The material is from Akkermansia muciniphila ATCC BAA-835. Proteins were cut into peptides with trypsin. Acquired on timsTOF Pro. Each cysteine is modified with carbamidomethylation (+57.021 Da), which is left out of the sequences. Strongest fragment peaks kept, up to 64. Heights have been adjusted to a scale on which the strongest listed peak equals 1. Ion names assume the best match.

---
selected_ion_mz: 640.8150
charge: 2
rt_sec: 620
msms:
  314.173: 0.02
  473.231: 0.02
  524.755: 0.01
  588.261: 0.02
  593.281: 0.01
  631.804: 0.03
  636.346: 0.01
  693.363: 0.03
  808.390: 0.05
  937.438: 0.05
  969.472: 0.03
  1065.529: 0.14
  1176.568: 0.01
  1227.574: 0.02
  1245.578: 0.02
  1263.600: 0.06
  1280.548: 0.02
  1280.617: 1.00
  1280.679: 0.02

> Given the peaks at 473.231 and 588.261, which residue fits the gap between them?
The residue mass of aspartate (D) is 115.027, which matches the gap of 115.030.

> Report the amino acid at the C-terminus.
Arginine [R].

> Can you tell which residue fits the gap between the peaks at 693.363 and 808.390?
The gap comes to 115.027. The residue that fits is aspartate (D), residue mass 115.027.

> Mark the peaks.
y5 (636.346) | y6 +G (693.363) | y7 +D (808.390) | y8 +E (937.438) | y9 +K (1065.529) | b4 (473.231) | b5 +D (588.261) | y9-NH3++ (524.755) | y10-NH3 (1176.568) | precursor-H2O++ (631.804) | precursor (1280.617)

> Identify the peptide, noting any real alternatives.
SQKEDGSIFNR [almost certain]

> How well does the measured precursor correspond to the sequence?
Calc. m/z 640.8151, error -0.2 ppm.

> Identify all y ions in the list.
y5, y6, y7, y8 and y9.

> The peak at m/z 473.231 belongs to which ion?
The peak at m/z 473.231 belongs to b4, i.e. the first 4 residues (SQKE), charge 1+.